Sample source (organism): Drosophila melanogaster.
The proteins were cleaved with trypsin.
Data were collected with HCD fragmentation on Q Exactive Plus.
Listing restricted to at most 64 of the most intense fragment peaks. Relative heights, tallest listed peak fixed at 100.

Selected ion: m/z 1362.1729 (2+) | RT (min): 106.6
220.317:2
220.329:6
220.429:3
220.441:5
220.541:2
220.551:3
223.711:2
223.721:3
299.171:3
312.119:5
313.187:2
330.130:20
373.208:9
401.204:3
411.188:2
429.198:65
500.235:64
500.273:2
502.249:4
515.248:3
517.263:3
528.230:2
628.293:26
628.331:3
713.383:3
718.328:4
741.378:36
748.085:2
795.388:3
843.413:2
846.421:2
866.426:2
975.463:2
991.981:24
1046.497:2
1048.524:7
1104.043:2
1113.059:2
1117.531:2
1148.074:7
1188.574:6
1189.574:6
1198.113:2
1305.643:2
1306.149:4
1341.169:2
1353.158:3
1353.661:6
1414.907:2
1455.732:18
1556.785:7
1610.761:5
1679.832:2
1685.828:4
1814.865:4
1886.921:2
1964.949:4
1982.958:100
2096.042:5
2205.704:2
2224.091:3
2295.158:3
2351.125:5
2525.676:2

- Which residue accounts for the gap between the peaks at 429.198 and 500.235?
  Taking the difference yields 71.037, in agreement with alanine (A), residue mass 71.037.

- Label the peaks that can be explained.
  373.208 → y3 +PEK
502.249 → y4 +E
718.328 → y6 +SE
846.421 → y7 +K
975.463 → y8 +E
1046.497 → y9 +A
1117.531 → y10 +A
1188.574 → y11 +A
1455.732 → y14 +PAV
1556.785 → y15 +T
1685.828 → y16 +E
843.413 → y16++
1814.865 → y17 +E
1982.958 → y19 +PA
991.981 → y19++
2096.042 → y20 +I
1048.524 → y20++
2224.091 → y21 +Q
1148.074 → y22++ +A
1305.643 → y25++ +SEV
330.130 → b3 +(ac)-ASE
429.198 → b4 +V
500.235 → b5 +A
628.293 → b6 +Q
741.378 → b7 +I
2351.125 → b23
1964.949 → y19-H2O
1104.043 → y21-NH3++
312.119 → b3-H2O
411.188 → b4-H2O
401.204 → a4
713.383 → a7
1353.158 → precursor-H2O++
1353.661 → precursor-NH3++
299.171 → internal VAQ
313.187 → internal AQI
528.230 → internal PAEET
1189.574 → y11 isotope
1306.149 → y25++ isotope

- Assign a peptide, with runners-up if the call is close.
  * (ac)-ASEVAQIPAEETPAVAAAEKSEEPEK | confident, 99%

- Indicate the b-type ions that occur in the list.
  b3, b4, b5, b6, b7 and b23.

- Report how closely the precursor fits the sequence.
  The error is +4.7 ppm, given a calculated m/z of 1362.1665.

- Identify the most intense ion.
  The ion y19 gives the peak at m/z 1982.958; it corresponds to the last 19 residues (PAEETPAVAAAEKSEEPEK), charge 1+.

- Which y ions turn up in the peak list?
  y3, y4, y6, y7, y8, y9, y10, y11, y14, y15, y16, y17, y19, y20, y21, y22 and y25.